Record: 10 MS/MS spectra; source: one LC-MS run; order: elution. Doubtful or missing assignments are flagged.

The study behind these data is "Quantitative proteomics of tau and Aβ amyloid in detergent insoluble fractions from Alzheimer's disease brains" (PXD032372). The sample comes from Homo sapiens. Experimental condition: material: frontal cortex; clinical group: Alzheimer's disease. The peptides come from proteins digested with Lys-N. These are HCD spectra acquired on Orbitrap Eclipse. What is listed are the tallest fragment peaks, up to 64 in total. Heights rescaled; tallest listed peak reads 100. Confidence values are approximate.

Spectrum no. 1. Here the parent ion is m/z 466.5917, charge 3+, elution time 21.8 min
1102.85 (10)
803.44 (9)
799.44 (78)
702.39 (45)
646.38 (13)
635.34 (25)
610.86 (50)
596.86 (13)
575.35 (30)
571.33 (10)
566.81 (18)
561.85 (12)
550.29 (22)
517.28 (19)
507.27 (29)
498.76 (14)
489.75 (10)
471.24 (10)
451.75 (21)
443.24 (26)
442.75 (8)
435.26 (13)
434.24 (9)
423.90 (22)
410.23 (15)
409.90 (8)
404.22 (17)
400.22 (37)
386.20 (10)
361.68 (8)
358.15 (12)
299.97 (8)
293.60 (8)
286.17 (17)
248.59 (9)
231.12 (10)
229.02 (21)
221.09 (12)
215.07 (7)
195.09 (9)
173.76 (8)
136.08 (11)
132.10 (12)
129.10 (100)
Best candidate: KHGYIPGKNRDL (0.99)
Precursor mass error: -3.0 ppm
Share of listed intensity explained: 36%
Backbone bonds with an ion: 6 of 11
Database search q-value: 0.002
Organism: Homo sapiens
Fragment matches: 132.10 = y1, 136.08 = immonium Y, 358.15 = internal HGY, 386.20 = y3-NH3, 400.22 = y7^2, 423.90 = y11^3, 471.24 = internal HGYI, 489.75 = b9-NH3^2, 517.28 = y4, 566.81 = y10^2, 635.34 = y11^2, 702.39 = y6, 799.44 = y7

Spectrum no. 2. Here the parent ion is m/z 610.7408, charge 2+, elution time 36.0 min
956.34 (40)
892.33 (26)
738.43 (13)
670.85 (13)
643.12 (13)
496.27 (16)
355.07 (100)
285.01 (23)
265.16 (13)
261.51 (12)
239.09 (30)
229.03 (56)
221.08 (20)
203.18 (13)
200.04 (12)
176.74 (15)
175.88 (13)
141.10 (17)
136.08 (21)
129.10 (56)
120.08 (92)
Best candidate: KM(+15.99)C(+57.02)ASSC(+57.02)DFV (0.60); or anything else (0.40)
Fragment matches: 120.08 = immonium F, 265.16 = y2, 892.33 = b8-CH4SO, 956.34 = b8

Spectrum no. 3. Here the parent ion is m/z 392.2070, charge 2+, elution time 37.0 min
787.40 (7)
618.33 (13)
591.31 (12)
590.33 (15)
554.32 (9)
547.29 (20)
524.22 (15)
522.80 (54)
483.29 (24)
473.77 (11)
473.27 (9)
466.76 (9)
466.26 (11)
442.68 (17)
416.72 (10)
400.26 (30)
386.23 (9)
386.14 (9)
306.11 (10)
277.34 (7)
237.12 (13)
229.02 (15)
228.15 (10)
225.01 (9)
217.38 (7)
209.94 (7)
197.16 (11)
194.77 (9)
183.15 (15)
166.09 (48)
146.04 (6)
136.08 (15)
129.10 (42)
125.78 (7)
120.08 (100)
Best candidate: no reliable match

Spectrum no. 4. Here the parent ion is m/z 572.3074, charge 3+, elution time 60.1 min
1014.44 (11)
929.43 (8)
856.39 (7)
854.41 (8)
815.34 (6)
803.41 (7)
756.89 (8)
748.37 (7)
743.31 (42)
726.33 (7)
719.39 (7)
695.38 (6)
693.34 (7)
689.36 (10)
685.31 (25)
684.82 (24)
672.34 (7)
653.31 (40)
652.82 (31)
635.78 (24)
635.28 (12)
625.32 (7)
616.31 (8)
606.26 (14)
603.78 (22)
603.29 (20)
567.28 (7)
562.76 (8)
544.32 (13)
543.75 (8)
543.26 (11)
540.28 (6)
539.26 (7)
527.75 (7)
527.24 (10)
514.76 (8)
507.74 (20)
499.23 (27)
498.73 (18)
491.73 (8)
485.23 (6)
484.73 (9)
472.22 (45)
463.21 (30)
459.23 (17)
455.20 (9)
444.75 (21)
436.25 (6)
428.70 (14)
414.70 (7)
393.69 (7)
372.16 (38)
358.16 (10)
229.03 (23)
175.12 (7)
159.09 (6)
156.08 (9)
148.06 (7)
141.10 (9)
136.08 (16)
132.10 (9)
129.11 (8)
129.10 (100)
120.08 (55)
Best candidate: KEREEAWVKIENLA (0.30); or anything else (0.70)
Fragment matches: 129.11 = immonium R, 159.09 = immonium W, 514.76 = b8^2, 672.34 = b5, 748.37 = b12-NH3^2, 756.89 = b12^2, 929.43 = b7

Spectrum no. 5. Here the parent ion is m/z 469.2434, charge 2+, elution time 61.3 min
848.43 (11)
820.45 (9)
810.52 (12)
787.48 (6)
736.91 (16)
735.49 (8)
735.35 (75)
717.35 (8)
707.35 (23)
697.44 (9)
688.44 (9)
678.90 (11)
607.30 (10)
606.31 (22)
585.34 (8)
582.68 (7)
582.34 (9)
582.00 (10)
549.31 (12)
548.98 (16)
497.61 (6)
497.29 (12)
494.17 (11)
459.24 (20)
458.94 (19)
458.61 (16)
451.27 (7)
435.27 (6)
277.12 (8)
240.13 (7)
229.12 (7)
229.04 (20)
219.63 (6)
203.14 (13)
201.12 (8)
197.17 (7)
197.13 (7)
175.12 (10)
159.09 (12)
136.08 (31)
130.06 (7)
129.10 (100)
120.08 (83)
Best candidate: KLGC(+57.02)FEIA (0.85); or anything else (0.15)
Precursor mass error: -1.7 ppm
Share of listed intensity explained: 37%
Backbone bonds with an ion: 4 of 7
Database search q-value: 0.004
Organism: Homo sapiens
Fragment matches: 120.08 = immonium F, 203.14 = y2, 459.24 = b4, 494.17 = internal GC(+57.02)FE, 606.31 = b5, 707.35 = a6, 717.35 = b6-H2O, 735.35 = b6, 848.43 = b7

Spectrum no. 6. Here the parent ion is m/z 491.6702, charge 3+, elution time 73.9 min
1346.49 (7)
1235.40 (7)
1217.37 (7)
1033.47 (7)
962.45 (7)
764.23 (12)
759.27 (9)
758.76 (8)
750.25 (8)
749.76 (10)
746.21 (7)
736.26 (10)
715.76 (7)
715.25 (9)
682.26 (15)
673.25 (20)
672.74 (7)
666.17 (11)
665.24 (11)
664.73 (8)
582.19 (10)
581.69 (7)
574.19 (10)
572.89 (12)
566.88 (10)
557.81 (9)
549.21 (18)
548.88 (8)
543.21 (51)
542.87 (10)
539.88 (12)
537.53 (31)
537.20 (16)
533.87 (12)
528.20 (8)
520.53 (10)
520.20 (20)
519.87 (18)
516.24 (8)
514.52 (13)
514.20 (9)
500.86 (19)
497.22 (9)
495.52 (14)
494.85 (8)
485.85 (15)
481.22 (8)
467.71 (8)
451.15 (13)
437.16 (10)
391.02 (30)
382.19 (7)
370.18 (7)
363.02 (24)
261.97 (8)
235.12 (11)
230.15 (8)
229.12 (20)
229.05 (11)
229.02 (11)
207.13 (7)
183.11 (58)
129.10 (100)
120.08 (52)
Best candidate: none found

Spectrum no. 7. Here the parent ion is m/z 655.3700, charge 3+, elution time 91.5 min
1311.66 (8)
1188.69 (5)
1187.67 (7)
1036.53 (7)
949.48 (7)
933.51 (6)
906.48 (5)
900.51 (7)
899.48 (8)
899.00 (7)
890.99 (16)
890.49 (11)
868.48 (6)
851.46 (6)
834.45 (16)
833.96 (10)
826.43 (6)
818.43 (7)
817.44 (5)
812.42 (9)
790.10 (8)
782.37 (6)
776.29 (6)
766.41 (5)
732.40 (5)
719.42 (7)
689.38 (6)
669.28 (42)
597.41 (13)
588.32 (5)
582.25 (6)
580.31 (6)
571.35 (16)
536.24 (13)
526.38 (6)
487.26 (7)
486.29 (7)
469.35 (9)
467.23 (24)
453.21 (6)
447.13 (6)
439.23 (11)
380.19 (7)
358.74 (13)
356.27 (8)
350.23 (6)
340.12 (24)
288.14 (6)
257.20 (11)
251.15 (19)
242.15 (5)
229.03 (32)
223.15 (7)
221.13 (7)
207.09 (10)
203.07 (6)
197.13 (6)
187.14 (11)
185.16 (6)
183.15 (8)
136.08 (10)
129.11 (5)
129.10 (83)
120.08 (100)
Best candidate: unidentified

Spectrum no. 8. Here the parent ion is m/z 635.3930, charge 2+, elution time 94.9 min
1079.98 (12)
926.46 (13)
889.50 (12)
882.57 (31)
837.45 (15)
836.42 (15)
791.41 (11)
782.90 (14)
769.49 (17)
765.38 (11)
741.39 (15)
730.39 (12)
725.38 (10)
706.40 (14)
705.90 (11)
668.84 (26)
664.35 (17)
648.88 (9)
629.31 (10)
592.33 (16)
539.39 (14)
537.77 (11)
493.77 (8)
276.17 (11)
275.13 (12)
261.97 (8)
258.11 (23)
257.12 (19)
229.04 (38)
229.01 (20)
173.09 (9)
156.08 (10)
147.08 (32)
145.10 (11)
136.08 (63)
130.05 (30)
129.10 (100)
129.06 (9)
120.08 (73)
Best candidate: KLLAITELLQQ (0.99)
Precursor mass error: +0.8 ppm
Share of listed intensity explained: 24%
Backbone bonds with an ion: 5 of 10
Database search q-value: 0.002
Organism: Homo sapiens
Fragment matches: 129.06 = y1-H2O, 130.05 = y1-NH3, 147.08 = y1, 257.12 = y2-H2O, 258.11 = y2-NH3, 275.13 = y2, 539.39 = b5, 769.49 = b7, 882.57 = b8

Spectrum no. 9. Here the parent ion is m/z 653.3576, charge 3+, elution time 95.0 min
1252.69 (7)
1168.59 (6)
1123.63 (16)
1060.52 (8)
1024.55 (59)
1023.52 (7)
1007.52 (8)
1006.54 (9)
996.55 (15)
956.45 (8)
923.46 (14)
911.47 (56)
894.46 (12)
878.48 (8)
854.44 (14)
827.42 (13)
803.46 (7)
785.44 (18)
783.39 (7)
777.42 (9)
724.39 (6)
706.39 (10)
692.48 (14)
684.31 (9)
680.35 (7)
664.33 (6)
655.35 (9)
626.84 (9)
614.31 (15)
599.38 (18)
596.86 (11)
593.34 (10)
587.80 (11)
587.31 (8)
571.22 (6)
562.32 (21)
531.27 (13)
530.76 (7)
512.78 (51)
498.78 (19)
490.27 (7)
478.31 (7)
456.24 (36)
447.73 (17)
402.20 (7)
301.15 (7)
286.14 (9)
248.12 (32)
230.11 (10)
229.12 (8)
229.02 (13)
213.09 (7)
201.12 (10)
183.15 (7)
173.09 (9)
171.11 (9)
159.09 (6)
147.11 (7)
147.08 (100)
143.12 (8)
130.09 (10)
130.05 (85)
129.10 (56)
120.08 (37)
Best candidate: KGNEFLFSHLWPLIEK (0.70); or anything else (0.30)
Fragment matches: 120.08 = immonium F, 129.10 = y1-H2O, 130.09 = y1-NH3, 147.11 = y1, 159.09 = immonium W, 530.76 = b9^2, 587.31 = b10^2, 599.38 = y5, 626.84 = y10-NH3^2, 680.35 = b11^2, 923.46 = b8, 1060.52 = b9
Probably co-isolated: KVIHDNFGIVEGLM(+15.99)TTVHAITATQ (4+, m/z 653.59): 147.08 = y1, 248.12 = y2, 478.31 = b4, 593.34 = b5, 911.47 = b8, 1024.55 = b9, 1123.63 = b10

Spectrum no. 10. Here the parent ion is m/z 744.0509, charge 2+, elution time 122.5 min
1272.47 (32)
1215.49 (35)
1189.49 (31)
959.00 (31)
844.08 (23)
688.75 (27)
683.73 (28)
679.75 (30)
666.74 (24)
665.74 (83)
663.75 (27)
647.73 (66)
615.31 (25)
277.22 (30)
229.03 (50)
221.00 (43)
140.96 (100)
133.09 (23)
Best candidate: not identified